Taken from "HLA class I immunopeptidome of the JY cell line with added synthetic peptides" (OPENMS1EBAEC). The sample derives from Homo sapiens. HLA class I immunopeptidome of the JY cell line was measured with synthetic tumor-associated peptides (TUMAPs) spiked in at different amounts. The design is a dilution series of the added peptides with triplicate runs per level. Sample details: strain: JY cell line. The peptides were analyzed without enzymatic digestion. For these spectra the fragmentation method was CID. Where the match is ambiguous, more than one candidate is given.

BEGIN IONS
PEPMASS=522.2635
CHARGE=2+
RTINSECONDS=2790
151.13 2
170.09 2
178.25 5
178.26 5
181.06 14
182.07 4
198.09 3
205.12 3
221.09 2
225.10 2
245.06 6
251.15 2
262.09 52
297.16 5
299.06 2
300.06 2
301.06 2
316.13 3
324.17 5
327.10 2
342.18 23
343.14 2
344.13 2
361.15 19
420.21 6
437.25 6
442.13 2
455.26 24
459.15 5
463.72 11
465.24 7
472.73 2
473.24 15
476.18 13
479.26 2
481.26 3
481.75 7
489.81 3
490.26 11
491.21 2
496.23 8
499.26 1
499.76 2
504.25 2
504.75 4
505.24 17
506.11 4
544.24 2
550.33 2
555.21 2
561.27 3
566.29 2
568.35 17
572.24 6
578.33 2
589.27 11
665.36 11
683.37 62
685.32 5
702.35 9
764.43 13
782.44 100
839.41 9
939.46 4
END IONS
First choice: NM(ox)VDIIHSV - 0.99
Molecular formula: C44H74N12O15S; Calculated mass: 1042.5117 Da; Precursor error: +0.7 ppm; Backbone bonds with an ion: 8 of 8; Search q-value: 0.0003
Peak identities: 205.12: y2 +SV; 342.18: y3 +H; 455.26: y4 +I; 568.35: y5 +I; 683.37: y6 +D; 782.44: y7 +V; 465.24: y8²⁺ +M(ox); 262.09: b2 +NM(ox); 361.15: b3 +V; 476.18: b4 +D; 589.27: b5 +I; 702.35: b6 +I; 839.41: b7 +H; 420.21: b7²⁺; 463.72: b8²⁺ +S; 324.17: y3-H2O; 437.25: y4-H2O; 550.33: y5-H2O; 665.36: y6-H2O; 764.43: y7-H2O; 198.09: b2-CH4SO; 245.06: b2-NH3; 297.16: b3-CH4SO; 343.14: b3-H2O; 344.13: b3-NH3; 459.15: b4-NH3; 572.24: b5-NH3; 685.32: b6-NH3; 561.27: a5; 490.26: prec-CH4SO²⁺; 225.10: internal HS; 251.15: internal IH; 479.26: internal DIIH